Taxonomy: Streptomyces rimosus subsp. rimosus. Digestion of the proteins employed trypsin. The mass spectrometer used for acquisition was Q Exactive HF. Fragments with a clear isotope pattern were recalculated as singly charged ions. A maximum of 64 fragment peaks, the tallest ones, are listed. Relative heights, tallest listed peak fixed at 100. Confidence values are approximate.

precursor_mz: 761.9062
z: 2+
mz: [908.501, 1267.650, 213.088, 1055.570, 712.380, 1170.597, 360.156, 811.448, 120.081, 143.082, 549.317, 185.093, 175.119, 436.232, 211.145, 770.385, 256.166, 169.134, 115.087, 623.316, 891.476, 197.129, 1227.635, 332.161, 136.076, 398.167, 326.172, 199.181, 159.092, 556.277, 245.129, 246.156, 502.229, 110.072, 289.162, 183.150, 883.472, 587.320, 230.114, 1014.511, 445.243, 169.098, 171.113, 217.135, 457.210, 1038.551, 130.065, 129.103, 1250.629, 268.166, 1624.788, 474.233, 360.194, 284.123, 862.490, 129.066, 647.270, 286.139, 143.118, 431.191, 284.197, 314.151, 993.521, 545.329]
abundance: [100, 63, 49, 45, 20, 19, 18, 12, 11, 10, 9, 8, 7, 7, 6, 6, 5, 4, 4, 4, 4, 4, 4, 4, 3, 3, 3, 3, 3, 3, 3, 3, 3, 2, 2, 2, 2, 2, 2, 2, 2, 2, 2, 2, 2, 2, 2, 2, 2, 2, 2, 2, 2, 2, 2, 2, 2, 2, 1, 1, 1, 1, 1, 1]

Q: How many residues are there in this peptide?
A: 13 residues long.

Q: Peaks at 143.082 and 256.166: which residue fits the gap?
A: The observed gap, 113.084, agrees with the residue mass of leucine or isoleucine (L/I), 113.084.

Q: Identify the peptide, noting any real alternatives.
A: AALPDFPVYLFNR (0.99)

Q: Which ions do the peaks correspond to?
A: 115.087 [a2], 120.081 [immonium F], 136.076 [immonium Y], 143.082 [b2], 169.134 [PV-28 internal], 175.119 [y1], 183.150 [LP-28 internal], 185.093 [PD-28 internal], 197.129 [PV internal], 211.145 [LP internal], 213.088 [PD internal], 217.135 [FP-28 internal], 245.129 [FP internal], 256.166 [b3], 289.162 [y2], 326.172 [LPD internal], 360.156 [PDF internal], 360.194 [PVY internal], 436.232 [y3], 457.210 [PDFP internal], 549.317 [y4], 556.277 [PDFPV internal], 891.476 [y7-17], 908.501 [y7], 1038.551 [y8-17], 1055.570 [y8], 1170.597 [y9], 1250.629 [y10-17], 1267.650 [y10]